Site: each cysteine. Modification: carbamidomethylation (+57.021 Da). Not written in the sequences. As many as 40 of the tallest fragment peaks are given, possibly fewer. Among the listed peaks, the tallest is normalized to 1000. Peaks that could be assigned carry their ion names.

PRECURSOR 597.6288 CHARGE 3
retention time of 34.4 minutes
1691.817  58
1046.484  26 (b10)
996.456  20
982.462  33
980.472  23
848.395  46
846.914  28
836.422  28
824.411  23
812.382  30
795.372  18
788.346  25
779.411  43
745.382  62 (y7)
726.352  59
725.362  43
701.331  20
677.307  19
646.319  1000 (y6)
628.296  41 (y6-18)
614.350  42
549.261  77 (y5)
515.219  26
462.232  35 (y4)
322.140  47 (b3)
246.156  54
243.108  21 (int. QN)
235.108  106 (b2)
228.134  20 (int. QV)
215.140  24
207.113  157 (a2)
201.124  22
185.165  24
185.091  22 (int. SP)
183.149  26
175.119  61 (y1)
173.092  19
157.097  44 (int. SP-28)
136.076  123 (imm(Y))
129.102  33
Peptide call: AYSPLGSQNQVPSTGER (prob. 90%)
Calculated mass: 1789.8595 Da; Precursor error: +2.8 ppm; Explained intensity: 70%; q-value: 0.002; Protein: NADP-dependent oxidoreductase domain-containing protein (SMACR_05610, A0A8S8ZPD0); Observed mass: 1789.865 Da; Stretches of unproven order: A1-Y2, P4-Q10, T14-E16

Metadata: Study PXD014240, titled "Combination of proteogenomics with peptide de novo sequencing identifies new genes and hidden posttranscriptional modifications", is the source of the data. The analysed material came from Sordaria macrospora. Mycelium ground in liquid nitrogen, buffer extraction, ethanol precipitation, trypsin or GluC digestion; fractionated peptides on Ultimate 3000 nanoLC with Q Exactive HF, or unfractionated on Orbitrap Fusion Lumos for label-free quantification and PRM; PEAKS searches. The sample: strain: R19027 (wild type); genotype: wild type; genome: PRJNA391581; material: mycelium; time: 7 days; medium: BMM liquid medium; method: trypsin digestion, pH 8. The protease used was trypsin.